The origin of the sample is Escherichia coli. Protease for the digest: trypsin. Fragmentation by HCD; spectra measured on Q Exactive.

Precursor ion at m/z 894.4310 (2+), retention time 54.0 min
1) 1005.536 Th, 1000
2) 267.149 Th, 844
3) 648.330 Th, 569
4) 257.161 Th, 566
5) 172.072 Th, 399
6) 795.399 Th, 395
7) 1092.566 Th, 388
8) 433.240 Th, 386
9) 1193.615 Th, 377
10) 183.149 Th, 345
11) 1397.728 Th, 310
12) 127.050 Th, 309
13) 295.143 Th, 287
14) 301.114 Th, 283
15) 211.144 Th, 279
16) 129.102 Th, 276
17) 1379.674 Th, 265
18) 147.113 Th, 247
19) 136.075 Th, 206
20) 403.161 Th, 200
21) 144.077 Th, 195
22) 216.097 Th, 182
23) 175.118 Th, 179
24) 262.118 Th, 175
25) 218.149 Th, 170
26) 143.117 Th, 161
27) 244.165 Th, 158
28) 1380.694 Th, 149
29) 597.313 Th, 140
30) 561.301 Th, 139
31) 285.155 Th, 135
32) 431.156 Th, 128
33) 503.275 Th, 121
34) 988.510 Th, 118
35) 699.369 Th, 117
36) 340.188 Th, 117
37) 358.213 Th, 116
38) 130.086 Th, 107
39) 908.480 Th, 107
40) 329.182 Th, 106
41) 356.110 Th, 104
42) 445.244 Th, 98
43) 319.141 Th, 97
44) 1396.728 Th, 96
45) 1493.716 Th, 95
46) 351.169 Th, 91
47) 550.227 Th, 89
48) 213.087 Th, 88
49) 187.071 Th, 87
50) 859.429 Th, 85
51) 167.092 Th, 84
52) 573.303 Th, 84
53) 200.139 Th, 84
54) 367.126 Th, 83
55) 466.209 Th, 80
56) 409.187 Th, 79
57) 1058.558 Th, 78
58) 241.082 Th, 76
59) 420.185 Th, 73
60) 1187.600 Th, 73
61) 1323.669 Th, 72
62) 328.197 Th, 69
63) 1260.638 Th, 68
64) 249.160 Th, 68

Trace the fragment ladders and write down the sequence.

The neutral mass of the precursor (m/z 894.4310, 2+) is 1786.847 Da.

The y-ion series, read from the C-terminus, with a start of 19.018 (water plus a proton):
y1 147.113: +128.095 = K
y2 218.149: +71.036 = A
y4 433.240: +215.091 = a mass that would fit N + T, or Q + S
y5 561.301: +128.061 = Q
y6 648.330: +87.029 = S
y7 795.399: +147.069 = F
y8 908.480: +113.081 = L/I
y9 1005.536: +97.056 = P
y10 1092.566: +87.030 = S
y11 1193.615: +101.049 = T
y13 1379.674: +186.059 = a mass that would fit A + D, or E + G
y14 1493.716: +114.042 = N
Between the last y ion and the whole peptide (MH+): 294.14 = perhaps F + F

Start at 1.007 (a proton) and follow the b series from the N-terminus:
b2 295.143: +294.136 = perhaps F + F
b3 409.187: +114.044 = N
b4 466.209: +57.022 = G

Across the two ladders, b 466.209 to the complement of y 1193.615: 129.04 = E

What the steps support is <gap 294.136>NGETSPLFSQ<gap 215.091>AK; they leave the rest open. L stands for leucine or isoleucine, which have the same mass.

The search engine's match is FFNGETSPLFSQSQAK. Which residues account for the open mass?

294.136: FF, 294.137 by calculation
215.091: SQ, 215.091 by calculation
Whole peptide: calculated 1786.853 Da, measured 1786.847.

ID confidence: 99%
What each peak is: {"129.102": "y1-H2O", "130.086": "y1-NH3", "144.077": "int(NG-CO)", "147.113": "y1", "172.072": "int(NG)", "183.149": "int(PL-CO)", "187.071": "int(GE)", "200.139": "y2-H2O", "211.144": "int(PL)", "216.097": "int(SQ)", "218.149": "y2", "262.118": "int(FN)", "267.149": "a2", "295.143": "b2", "301.114": "int(NGE)", "319.141": "int(FNG)", "328.197": "y3-H2O", "329.182": "y3-NH3", "358.213": "int(PLF)", "409.187": "b3", "433.240": "y4", "445.244": "int(SPLF)", "466.209": "b4", "503.275": "y9 2+", "561.301": "y5", "573.303": "int(PLFSQ)", "597.313": "y11 2+", "648.330": "y6", "795.399": "y7", "908.480": "y8", "988.510": "y9-NH3", "1005.536": "y9", "1092.566": "y10", "1193.615": "y11", "1379.674": "y13", "1493.716": "y14"}